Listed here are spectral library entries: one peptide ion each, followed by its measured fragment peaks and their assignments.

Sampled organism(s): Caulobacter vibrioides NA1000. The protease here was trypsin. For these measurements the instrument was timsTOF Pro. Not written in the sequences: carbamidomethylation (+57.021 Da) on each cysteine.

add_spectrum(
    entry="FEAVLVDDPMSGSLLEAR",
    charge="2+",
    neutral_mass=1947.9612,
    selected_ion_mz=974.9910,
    peaks=[(277.117, 15, "b2"), (287.149, 7), (348.157, 60, "b3"), (352.162, 6), (371.203, 5), (375.204, 10, "y3"), (414.214, 9), (419.228, 10, "a4"), (447.225, 15, "b4"), (473.232, 6), (489.247, 6), (497.251, 6), (506.268, 6), (530.773, 7, "y10 2+"), (532.313, 10, "a5"), (560.309, 18, "b5"), (583.297, 6), (631.369, 13), (659.377, 6, "b6"), (676.334, 9), (769.421, 8), (774.405, 10, "b7"), (799.698, 6), (832.452, 9, "y8"), (836.649, 8), (882.926, 6), (889.427, 10, "b8"), (892.385, 9), (967.458, 8), (972.977, 7), (977.217, 10), (1009.703, 6), (1060.547, 11, "y10"), (1168.253, 6), (1176.577, 7), (1291.630, 9), (1948.046, 15), (1948.968, 54, "parent"), (1950.840, 21), (1950.911, 100)]
)
Certainty: secure, 99%

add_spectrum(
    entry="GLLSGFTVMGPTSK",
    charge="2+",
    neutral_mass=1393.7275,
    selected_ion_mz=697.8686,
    peaks=[(234.145, 7, "y2"), (238.089, 5), (258.146, 8, "LSG internal"), (284.193, 26, "b3"), (303.142, 7), (325.227, 6), (357.118, 6), (371.223, 18, "b4"), (422.167, 5), (432.243, 40, "y4"), (444.230, 6), (462.235, 6), (489.265, 50, "y5"), (547.329, 11), (557.309, 14, "b6-H2O"), (604.306, 10, "y12-NH3 2+"), (604.815, 9), (612.823, 20, "y12 2+"), (613.319, 23), (620.305, 53, "y6"), (633.817, 6), (658.358, 12, "b7-H2O"), (688.864, 9, "parent-H2O 2+"), (719.373, 36, "y7"), (811.372, 6), (820.417, 72, "y8"), (879.411, 6), (888.464, 9, "b9-H2O"), (956.514, 9), (967.485, 25, "y9"), (969.503, 9), (989.439, 9), (1024.512, 63, "y10"), (1025.480, 6), (1111.547, 100, "y11"), (1113.525, 5), (1224.634, 10, "y12"), (1393.624, 7), (1394.743, 18), (1396.689, 12)]
)
Certainty: secure, 99%

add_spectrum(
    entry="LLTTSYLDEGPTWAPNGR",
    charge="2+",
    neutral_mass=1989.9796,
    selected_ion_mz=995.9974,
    peaks=[(411.257, 6, "b4-H2O"), (425.214, 4), (443.235, 88, "y4"), (498.291, 9, "b5-H2O"), (514.272, 76, "y5"), (516.305, 7, "b5"), (548.267, 5), (566.281, 5), (577.261, 5), (643.343, 15), (661.354, 14, "b6-H2O"), (676.329, 7), (679.366, 16, "b6"), (700.351, 16, "y6"), (756.429, 4), (774.438, 7, "b7-H2O"), (789.416, 6), (792.449, 11, "b7"), (898.454, 30, "y8"), (902.501, 5), (907.478, 13, "b8"), (955.473, 31, "y9"), (977.986, 5), (1007.512, 3), (1018.512, 5, "b9-H2O"), (1032.517, 3), (1036.516, 13, "b9"), (1075.528, 4, "b10-H2O"), (1084.517, 13, "y10"), (1089.544, 10), (1094.550, 5), (1199.540, 27, "y11"), (1202.627, 4), (1312.628, 12, "y12"), (1475.700, 5, "y13"), (1476.712, 7, "y13 isotope"), (1746.801, 5, "y16-H2O"), (1764.812, 8, "y16"), (1972.972, 31), (1990.989, 100, "parent")]
)
Certainty: secure, 99%

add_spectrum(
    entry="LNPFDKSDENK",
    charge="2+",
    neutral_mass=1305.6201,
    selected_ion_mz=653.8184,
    peaks=[(228.133, 2, "b2"), (261.155, 1, "y2"), (360.155, 3, "PFD internal"), (372.181, 2, "y3-H2O"), (390.200, 3, "y3"), (488.254, 1, "PFDK internal"), (503.289, 1), (505.223, 2, "y4"), (531.246, 5, "y9-H2O 2+"), (574.265, 2), (575.231, 2, "y5-NH3"), (579.745, 1), (587.757, 6), (592.258, 7, "y5"), (602.759, 1), (618.341, 1), (644.806, 3, "parent-H2O 2+"), (690.311, 2, "PFDKSD internal"), (720.352, 5, "y6"), (731.377, 6), (818.347, 4, "y7-NH3"), (835.380, 7, "y7"), (862.417, 5), (933.394, 2), (982.445, 7, "y8"), (1033.522, 1), (1045.469, 2), (1061.481, 10, "y9-H2O"), (1079.500, 100, "y9"), (1102.539, 1), (1119.561, 4), (1120.564, 4), (1158.495, 1), (1176.517, 6, "y10-NH3"), (1193.546, 11, "y10"), (1205.529, 1), (1271.572, 2), (1288.607, 7), (1306.534, 1), (1306.627, 70, "parent")]
)
Certainty: secure, 99%